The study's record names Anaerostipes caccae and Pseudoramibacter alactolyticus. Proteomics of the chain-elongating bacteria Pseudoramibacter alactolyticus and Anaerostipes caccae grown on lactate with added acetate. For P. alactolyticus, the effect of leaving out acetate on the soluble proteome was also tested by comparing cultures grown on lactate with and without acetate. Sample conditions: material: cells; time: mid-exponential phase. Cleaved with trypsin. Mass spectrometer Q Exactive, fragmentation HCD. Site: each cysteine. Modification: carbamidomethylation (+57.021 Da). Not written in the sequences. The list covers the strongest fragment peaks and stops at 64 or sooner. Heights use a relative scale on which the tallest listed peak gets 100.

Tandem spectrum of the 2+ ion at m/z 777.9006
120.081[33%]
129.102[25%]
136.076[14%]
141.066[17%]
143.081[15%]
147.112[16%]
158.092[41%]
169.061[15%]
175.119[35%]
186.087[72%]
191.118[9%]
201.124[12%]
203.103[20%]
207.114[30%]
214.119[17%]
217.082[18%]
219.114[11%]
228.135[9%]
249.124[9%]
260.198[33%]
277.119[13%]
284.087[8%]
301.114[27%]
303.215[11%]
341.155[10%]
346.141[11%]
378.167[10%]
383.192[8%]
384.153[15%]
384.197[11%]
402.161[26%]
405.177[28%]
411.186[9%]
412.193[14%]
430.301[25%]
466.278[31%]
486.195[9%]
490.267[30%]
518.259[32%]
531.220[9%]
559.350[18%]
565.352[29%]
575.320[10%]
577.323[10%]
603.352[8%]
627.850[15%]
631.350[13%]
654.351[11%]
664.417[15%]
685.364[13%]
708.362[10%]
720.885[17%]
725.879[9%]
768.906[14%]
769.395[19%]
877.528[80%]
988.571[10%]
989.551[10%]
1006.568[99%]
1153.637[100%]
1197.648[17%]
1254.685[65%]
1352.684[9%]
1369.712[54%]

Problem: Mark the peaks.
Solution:
120.08: imm(F)
136.08: imm(Y)
158.09: a2
169.06: b2-NH3
175.12: y1
186.09: b2
214.12: internal VN
217.08: internal DT
249.12: internal TF
277.12: internal FE
284.09: b3-NH3
301.11: b3
303.22: y2
378.17: internal TFE
384.15: b4-H2O
402.16: b4
466.28: y3
531.22: b5-H2O
565.35: y4
577.32: y9^2
627.85: y10^2
664.42: y5
685.36: y11^2
720.89: y12^2
769.40: p-NH3^2
877.53: y7
989.55: y8-NH3
1006.57: y8
1153.64: y9
1254.69: y10
1352.68: y11-NH3
1369.71: y11

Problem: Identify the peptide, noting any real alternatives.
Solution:
1. NADTFEVNVVYKR - high, 99%